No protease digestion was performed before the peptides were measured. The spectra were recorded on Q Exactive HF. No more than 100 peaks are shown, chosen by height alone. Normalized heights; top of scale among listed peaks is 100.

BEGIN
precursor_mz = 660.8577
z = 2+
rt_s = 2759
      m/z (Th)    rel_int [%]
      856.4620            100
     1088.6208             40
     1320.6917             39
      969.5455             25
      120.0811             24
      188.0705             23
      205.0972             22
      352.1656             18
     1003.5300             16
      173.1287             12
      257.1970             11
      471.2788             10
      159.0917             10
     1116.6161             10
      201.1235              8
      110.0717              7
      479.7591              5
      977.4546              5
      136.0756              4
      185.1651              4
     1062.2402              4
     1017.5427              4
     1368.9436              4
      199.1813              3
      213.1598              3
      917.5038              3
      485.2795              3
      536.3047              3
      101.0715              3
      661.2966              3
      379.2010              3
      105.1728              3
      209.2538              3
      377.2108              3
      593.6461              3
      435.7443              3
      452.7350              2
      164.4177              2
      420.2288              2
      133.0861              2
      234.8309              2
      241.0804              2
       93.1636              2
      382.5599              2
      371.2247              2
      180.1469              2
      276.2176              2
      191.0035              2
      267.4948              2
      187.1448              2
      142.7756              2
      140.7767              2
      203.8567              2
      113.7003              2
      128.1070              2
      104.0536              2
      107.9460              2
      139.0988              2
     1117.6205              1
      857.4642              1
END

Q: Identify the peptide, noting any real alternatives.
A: VTQRKQDIFW
Confidence in the match: firm
Close rivals: none

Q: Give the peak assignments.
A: 205.10 -> y(1), 352.17 -> y(2), 201.12 -> b(2), 485.28 -> b(4), 371.22 -> b(6)^2, 856.46 -> b(7), 969.55 -> b(8), 1116.62 -> b(9), 173.13 -> a(2), 1088.62 -> a(9), 101.07 -> immonium Q, 120.08 -> immonium F, 159.09 -> immonium W, 857.46 -> b(7) M+1, 1117.62 -> b(9) M+1

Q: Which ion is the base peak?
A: The signal at m/z 856.4620 is annotated b(7): the first 7 residues (VTQRKQD), charge 1+.

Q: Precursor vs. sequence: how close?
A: m/z calculated: 660.8566. Resulting error: +1.7 ppm.